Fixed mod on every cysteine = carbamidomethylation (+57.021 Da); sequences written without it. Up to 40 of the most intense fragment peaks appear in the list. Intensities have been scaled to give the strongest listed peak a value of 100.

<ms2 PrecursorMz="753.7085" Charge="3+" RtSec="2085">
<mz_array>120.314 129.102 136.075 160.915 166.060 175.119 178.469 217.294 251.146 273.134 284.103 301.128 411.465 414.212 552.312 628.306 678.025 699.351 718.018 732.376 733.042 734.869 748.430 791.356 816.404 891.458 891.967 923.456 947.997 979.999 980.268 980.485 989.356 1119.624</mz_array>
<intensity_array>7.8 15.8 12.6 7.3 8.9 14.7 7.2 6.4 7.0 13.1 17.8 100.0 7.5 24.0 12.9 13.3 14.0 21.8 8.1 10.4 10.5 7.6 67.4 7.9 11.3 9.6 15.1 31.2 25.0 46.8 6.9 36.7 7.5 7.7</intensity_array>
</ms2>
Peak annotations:
* 175.119 = y(1)
* 552.312 = y(4)
* 748.430 = y(6)
* 1119.624 = y(9)
* 734.869 = y(12)^2+
* 816.404 = y(13)^2+
* 923.456 = y(15)^2+
* 979.999 = y(16)^2+
* 699.351 = y(17)^3+
* 301.128 = b(2)
* 414.212 = b(3)
* 628.306 = b(5)
* 891.458 = y(15)-64^2+
* 947.997 = y(16)-64^2+
* 273.134 = a(2)
* 732.376 = precursor-64^3+
* 136.075 = Imm-Y
* 891.967 = y(15)-64^2+ isotope
Putative peptide: YHIDVYTM(ox)TENKPVTIYR, probability 0.90
Mass error: -0.2 ppm; Organism: Caenorhabditis elegans; Precursor neutral mass: 2258.104 Da

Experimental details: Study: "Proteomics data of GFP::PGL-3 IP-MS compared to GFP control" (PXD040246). Sample organism: Caenorhabditis elegans. The peptides come from proteins digested with trypsin. Peptides were fragmented with HCD and the spectra were recorded on Orbitrap Exploris 480.